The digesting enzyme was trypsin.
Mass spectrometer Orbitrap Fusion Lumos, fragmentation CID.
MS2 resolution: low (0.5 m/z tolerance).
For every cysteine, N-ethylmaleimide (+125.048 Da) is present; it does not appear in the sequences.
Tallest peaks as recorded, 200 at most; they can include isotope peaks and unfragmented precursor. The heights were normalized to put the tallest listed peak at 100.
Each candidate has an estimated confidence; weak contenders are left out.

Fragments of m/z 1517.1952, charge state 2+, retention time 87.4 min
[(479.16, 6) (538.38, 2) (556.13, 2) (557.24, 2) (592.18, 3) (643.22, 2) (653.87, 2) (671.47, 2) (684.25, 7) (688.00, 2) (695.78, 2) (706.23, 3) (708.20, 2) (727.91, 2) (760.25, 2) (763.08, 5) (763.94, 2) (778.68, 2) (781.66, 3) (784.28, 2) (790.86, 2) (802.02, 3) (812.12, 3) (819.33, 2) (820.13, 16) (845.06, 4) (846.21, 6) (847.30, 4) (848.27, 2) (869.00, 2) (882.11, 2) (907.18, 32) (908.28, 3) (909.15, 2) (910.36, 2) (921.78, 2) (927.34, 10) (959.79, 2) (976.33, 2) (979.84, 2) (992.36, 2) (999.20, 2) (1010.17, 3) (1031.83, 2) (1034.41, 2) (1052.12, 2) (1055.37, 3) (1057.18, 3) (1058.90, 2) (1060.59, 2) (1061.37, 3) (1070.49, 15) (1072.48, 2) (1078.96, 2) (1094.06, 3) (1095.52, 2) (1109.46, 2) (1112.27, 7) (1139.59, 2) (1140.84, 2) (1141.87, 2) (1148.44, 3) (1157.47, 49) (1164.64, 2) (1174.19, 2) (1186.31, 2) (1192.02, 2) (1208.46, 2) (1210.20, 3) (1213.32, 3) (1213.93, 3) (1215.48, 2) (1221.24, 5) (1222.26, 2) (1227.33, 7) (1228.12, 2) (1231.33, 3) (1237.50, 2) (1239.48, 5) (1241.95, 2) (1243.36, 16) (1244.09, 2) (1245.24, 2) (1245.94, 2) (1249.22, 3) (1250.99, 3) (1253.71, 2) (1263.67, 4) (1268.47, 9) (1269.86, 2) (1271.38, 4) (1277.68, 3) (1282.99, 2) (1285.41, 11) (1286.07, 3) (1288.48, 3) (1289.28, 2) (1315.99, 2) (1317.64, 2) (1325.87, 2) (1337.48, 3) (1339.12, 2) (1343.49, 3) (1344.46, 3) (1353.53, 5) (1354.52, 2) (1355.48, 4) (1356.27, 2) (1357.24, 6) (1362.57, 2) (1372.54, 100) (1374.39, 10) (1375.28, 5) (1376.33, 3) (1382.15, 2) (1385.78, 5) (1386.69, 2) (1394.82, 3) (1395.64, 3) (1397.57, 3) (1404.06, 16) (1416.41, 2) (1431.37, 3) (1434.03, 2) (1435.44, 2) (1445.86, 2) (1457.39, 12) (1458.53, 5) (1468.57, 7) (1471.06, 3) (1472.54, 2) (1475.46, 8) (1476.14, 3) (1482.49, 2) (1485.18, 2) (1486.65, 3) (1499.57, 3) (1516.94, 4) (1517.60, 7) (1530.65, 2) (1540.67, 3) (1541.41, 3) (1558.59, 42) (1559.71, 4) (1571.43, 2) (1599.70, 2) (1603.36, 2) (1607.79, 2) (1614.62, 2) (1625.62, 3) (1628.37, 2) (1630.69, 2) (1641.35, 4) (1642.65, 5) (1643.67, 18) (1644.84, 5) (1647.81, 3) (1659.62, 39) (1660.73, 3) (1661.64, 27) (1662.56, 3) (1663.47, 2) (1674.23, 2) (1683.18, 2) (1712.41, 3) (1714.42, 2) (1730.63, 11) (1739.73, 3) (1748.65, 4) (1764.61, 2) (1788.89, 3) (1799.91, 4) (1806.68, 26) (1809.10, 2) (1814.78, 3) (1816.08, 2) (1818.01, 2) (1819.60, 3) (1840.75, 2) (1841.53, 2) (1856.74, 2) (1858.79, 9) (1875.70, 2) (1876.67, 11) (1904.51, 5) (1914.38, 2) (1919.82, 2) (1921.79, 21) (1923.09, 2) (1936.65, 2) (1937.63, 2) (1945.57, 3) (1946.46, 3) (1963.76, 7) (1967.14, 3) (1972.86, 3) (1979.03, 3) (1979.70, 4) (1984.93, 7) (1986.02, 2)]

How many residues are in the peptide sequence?
The peptide has 27 residues.

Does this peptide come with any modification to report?
No, there is none to report.

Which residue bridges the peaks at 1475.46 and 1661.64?
Gap of 186.18 observed, consistent with residue mass 186.08 for tryptophan (W).

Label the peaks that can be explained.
{"479.16": "y4", "592.18": "y5 +I", "706.23": "y6 +N", "820.13": "y8 +GG", "907.18": "y9 +S", "1070.49": "y10 +Y", "1157.47": "y11 +S", "1285.41": "y12 +Q", "1372.54": "y13 +S", "1558.59": "y14 +W", "1659.62": "y15 +T", "1806.68": "y16 +F", "1921.79": "y17 +D", "1404.06": "y25^2+", "556.13": "b5", "684.25": "b6 +Q", "927.34": "b8 +QD", "1227.33": "b11 +GQD", "1374.39": "b12 +F", "1475.46": "b13 +T", "1661.64": "b14 +W", "1748.65": "b15 +S", "1876.67": "b16 +Q", "1963.76": "b17 +S", "1268.47": "y12-NH3", "1355.48": "y13-NH3", "1642.65": "y15-NH3", "1457.39": "b13-H2O", "1643.67": "b14-H2O", "1730.63": "b15-H2O", "1858.79": "b16-H2O", "784.28": "a7", "908.28": "y9 isotope", "1375.28": "b12 isotope", "1559.71": "y14 isotope", "1644.84": "b14-H2O isotope", "1660.73": "y15 isotope", "1662.56": "b14 isotope"}

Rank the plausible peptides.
{"IITEVQQDGQDFTWSQSYSGGNIMSNK": "high"}